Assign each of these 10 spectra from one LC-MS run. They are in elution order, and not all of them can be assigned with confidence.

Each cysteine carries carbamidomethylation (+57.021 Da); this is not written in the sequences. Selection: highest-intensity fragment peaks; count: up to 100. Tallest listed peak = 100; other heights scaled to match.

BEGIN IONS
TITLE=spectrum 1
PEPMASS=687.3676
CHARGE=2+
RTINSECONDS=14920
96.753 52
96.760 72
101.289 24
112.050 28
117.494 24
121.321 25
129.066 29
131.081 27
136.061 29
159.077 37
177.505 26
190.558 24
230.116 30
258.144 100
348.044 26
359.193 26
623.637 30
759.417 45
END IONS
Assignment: SAVTQQSPSLVEK
Reliability: good, 90%
Molecular formula: C58H100N16O22; Theoretical neutral mass: 1372.7198 Da; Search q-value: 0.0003; From protein: Uncharacterized protein (TRIADDRAFT_24576, B3RTK8); Precursor neutral mass: 1372.721 Da; Stretches of unproven order: S1-A2, S7-K13
Peaks accounted for: a2 131.081, b2 159.077, b3 258.144, b4 359.193, y7 759.417

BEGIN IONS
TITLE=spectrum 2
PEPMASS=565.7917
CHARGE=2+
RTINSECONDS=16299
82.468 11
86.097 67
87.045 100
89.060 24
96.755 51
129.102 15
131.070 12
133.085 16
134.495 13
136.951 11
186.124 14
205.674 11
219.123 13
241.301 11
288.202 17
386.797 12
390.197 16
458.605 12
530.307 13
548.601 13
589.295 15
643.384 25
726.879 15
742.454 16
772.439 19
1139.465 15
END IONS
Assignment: NNCVLVNAAR
Reliability: good, 90%
Molecular formula: C45H79N17O15S; Theoretical neutral mass: 1129.5662 Da; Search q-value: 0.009; From protein: Glyoxylate reductase/hydroxypyruvate reductase (TRIADDRAFT_63420, B3SAF7); Precursor neutral mass: 1129.569 Da; Stretches of unproven order: N1-C3, V6-R10
Peaks accounted for: Imm-L/I 86.097, y5 530.307, y6 643.384, y7 742.454

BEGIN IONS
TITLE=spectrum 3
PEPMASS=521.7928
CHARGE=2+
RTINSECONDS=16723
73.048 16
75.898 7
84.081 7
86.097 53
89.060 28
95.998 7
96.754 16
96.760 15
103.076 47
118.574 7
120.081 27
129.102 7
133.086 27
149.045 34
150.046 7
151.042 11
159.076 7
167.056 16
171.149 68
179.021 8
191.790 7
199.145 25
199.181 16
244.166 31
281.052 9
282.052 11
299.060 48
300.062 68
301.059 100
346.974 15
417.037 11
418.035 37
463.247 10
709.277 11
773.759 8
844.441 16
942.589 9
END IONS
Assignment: VVTAADELPK
Reliability: tentative, 60%
Not ruled out: another sequence or form (tentative, 40%)
Precursor neutral mass: 1041.571 Da
Peaks accounted for: Imm-K-NH3 84.081, Imm-L/I 86.097, y1-H2O 129.102, a2 171.149, b2 199.145, y2 244.166, y9-H2O(2+) 463.247, y8 844.441

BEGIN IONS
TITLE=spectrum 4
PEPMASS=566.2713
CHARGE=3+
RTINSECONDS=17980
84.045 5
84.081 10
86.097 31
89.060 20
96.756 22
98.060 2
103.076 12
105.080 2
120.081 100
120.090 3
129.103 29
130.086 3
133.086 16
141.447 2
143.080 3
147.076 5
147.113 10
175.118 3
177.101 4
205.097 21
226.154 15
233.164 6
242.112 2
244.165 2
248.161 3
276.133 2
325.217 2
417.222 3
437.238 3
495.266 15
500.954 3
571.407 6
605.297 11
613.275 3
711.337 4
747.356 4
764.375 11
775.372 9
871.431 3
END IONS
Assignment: FGASTEDPKGPSSSTTK
Reliability: good, 90%
Molecular formula: C71H113N19O29; Theoretical neutral mass: 1695.7952 Da; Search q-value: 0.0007; From protein: Eukaryotic translation initiation factor 3 subunit G (TRIADDRAFT_63662, B3RPB6); Precursor neutral mass: 1695.792 Da; Stretches of unproven order: S4-D7, P8-K9, G10-T15
Peaks accounted for: Imm-E-H2O 84.045, Imm-K-NH3 84.081, Imm-F 120.081, y1-H2O 129.103, y1-NH3 130.086, y1 147.113, a2 177.101, b2 205.097, internal PK 226.154, internal GPS 242.112, y2 248.161, b3 276.133, y10(2+) 495.266, y14(2+) 711.337, y8-NH3 747.356, y8 764.375, y16(2+) 775.372

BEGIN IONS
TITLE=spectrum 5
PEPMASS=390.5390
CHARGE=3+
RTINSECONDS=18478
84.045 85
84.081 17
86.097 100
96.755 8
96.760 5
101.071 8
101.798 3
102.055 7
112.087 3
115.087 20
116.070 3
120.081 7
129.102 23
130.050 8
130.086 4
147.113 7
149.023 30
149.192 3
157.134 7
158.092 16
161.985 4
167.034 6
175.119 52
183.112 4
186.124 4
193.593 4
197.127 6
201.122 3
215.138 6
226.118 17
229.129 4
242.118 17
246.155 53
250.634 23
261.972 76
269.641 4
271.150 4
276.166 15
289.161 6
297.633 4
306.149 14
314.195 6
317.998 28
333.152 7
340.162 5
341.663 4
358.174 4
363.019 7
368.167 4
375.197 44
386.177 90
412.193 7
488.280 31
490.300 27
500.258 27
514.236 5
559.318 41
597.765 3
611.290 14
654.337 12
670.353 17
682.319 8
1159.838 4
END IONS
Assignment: GRGDPQALEAR
Reliability: firm, 99%
Molecular formula: C47H80N18O17; Theoretical neutral mass: 1168.5949 Da; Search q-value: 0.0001; From protein: Heat shock protein 60 (TRIADDRAFT_54071, B3RR11); Precursor neutral mass: 1168.595 Da; Stretches of unproven order: G1-G3
Peaks accounted for: Imm-E-H2O 84.045, Imm-L/I 86.097, Imm-Q 101.071, Imm-E 102.055, Imm-R-NH3 112.087, y1-NH3 158.092, y1 175.119, b4(2+) 193.593, internal PQ 226.118, y2-NH3 229.129, b5(2+) 242.118, y2 246.155, b3 271.150, b6-NH3(2+) 297.633, b6(2+) 306.149, b7-NH3(2+) 333.152, b7(2+) 341.663, y3-NH3 358.174, b4-H2O 368.167, y3 375.197, b4 386.177, y4 488.280, y5 559.318, b6 611.290, y6-NH3 670.353, b7 682.319

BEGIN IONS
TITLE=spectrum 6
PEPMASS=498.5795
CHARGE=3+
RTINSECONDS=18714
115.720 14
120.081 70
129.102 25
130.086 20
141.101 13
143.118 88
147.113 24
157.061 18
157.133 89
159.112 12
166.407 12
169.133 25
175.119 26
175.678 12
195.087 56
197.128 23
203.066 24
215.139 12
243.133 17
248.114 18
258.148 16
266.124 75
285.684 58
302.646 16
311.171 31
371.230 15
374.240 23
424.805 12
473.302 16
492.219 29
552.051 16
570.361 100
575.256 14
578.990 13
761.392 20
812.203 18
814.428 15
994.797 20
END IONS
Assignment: GHAPETSDEPVNLK
Reliability: firm, 99%
Molecular formula: C63H100N18O24; Theoretical neutral mass: 1492.7158 Da; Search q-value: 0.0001; From protein: Caveolin (TRIADDRAFT_56887, B3RWV2); Precursor neutral mass: 1492.717 Da; Stretches of unproven order: G1-H2, P4-E5, T6-S7, D8-E9, N12-L13
Peaks accounted for: y1-H2O 129.102, y1-NH3 130.086, y1 147.113, internal PV-CO 169.133, b2 195.087, internal PV 197.128, internal SD 203.066, b3-H2O 248.114, b3 266.124, y5(2+) 285.684, internal PVN 311.171, y3 374.240, y4 473.302, b5 492.219, y5 570.361, b6-H2O 575.256, y7 814.428

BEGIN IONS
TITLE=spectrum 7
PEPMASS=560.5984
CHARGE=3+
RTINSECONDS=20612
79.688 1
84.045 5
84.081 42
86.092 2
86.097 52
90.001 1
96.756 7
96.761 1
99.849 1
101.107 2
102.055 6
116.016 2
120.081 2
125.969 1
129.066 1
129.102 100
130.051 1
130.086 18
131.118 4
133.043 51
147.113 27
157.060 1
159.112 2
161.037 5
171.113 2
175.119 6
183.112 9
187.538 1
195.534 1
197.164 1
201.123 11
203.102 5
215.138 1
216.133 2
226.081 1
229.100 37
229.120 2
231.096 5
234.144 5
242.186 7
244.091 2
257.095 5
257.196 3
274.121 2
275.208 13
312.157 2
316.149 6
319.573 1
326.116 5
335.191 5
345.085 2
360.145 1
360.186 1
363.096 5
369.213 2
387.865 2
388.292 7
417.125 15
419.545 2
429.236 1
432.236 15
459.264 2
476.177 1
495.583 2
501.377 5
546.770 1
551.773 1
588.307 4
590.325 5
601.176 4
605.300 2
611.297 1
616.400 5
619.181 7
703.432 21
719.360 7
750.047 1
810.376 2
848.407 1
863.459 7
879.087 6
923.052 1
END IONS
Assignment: EVTEEMLEEASEKR
Reliability: firm, 99%
Molecular formula: C68H114N18O29S; Theoretical neutral mass: 1678.7720 Da; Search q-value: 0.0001; From protein: STI1 domain-containing protein (TRIADDRAFT_37729, B3RY90); Precursor neutral mass: 1678.773 Da; Stretches of unproven order: E1-V2, T3-E4, M6-L7, A10-K13
Peaks accounted for: Imm-E-H2O 84.045, Imm-K-NH3 84.081, Imm-L/I 86.097, Imm-K 101.107, a1 102.055, y1 175.119, a2 201.123, b2 229.120, b3-H2O 312.157, y6(2+) 360.186, y9(2+) 546.770, y5 590.325, y10(2+) 611.297, y6 719.360, y7 848.407

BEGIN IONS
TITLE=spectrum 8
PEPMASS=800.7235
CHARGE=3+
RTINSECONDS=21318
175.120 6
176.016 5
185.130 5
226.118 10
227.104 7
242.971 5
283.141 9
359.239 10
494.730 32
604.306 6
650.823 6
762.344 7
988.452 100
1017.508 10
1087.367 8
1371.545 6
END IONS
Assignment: AIQGQKEDFPQGIPECGADALR
Reliability: good, 90%
Molecular formula: C102H162N30O35S; Theoretical neutral mass: 2399.1540 Da; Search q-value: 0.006; From protein: valine--tRNA ligase (TRIADDRAFT_21001, B3RP34); Precursor neutral mass: 2399.149 Da; Stretches of unproven order: A1-I2, Q3-F9, P10-I13, P14-E15, C16-D19, A20-L21
Peaks accounted for: y1 175.120, b2 185.130, internal PQ 226.118, internal PE 227.104, internal PQG 283.141, y3 359.239, y9(2+) 494.730, y7 762.344, y9 988.452, b9 1017.508

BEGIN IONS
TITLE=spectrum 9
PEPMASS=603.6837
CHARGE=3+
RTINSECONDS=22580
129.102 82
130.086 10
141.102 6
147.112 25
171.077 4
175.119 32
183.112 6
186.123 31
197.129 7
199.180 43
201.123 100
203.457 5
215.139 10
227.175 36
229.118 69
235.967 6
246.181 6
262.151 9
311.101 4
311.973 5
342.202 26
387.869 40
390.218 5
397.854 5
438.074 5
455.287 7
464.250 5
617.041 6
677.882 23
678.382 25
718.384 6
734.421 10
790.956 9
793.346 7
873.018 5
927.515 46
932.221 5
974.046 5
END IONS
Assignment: DLIILEGKPEEVQVVK
Reliability: good, 90%
Molecular formula: C82H141N19O26; Theoretical neutral mass: 1808.0295 Da; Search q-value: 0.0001; From protein: K Homology domain-containing protein (TRIADDRAFT_26766, B3S083); Precursor neutral mass: 1808.029 Da; Stretches of unproven order: D1-L2, L5-K8, P9-V14
Peaks accounted for: y1-H2O 129.102, y1-NH3 130.086, y1 147.112, internal GK 186.123, internal LI-CO 199.180, a2 201.123, internal LI 227.175, b2 229.118, y2 246.181, b3 342.202, b4 455.287, y12(2+) 677.882, y12(2+) isotope 678.382, y13(2+) 734.421, y14(2+) 790.956, y8 927.515

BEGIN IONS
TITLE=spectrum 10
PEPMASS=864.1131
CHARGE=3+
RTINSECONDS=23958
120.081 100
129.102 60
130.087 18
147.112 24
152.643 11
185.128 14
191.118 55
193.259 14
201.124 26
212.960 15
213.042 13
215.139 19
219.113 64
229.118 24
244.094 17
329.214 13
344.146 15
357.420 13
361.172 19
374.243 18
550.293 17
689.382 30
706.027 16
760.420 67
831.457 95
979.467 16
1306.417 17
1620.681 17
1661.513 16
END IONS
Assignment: LDDQFLELEKQTDALAASVENIK
Reliability: good, 90%
Molecular formula: C113H184N28O41; Theoretical neutral mass: 2589.3174 Da; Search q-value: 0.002; From protein: Endophilin-A (TRIADDRAFT_22026, B3RRQ8); Precursor neutral mass: 2589.317 Da; Stretches of unproven order: L1-D2, Q4-L15, S18-E20, N21-I22
Peaks accounted for: Imm-F 120.081, y1-H2O 129.102, y1-NH3 130.087, y1 147.112, internal AL 185.128, a2 201.124, b2 229.118, internal DQ 244.094, b3 344.146, y3 374.243, y6 689.382, y7 760.420, y8 831.457

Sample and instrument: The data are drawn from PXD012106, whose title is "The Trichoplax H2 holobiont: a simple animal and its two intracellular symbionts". The biological material was derived from Trichoplax sp. H2. The sample: material: whole animals. Proteins were cut into peptides with trypsin. Peptides were fragmented with HCD and the spectra were recorded on Q Exactive.